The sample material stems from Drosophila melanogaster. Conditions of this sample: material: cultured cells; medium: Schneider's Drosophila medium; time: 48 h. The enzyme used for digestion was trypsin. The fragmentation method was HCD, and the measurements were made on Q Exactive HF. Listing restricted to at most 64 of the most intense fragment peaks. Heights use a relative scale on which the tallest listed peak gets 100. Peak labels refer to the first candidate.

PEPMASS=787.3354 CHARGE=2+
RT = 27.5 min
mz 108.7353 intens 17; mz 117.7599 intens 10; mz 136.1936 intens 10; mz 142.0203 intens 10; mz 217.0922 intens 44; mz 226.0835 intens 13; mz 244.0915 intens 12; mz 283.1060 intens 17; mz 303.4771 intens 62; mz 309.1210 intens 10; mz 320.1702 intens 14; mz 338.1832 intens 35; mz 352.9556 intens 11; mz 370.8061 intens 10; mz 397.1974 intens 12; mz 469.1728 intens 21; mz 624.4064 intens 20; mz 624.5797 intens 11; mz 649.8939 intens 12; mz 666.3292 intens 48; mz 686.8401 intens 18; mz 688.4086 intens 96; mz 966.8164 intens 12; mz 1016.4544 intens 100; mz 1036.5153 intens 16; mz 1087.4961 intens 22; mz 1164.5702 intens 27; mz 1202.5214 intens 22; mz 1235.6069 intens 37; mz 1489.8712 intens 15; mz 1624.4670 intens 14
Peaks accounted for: {"y9": 1016.4544, "y10 +A": 1087.4961, "y11 +D": 1202.5214, "b2 +EN": 244.0915, "b2-H2O": 226.0835, "b3-H2O": 283.1060, "b5-H2O": 469.1728}
Candidate sequences:
1) ENGADAPENEAEEAK (90%)
Molecular formula: C62H96N18O30 | Calculated mass: 1572.6540 Da | Mass error: +1.4 ppm | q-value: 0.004 | Protein: RE72291p (GM130, Q8IGK8) | Position in protein: 580-594 | Precursor neutral mass: 1572.656 Da | Order not fixed by the main ion series: E1-N2, G3-A4, P7-K15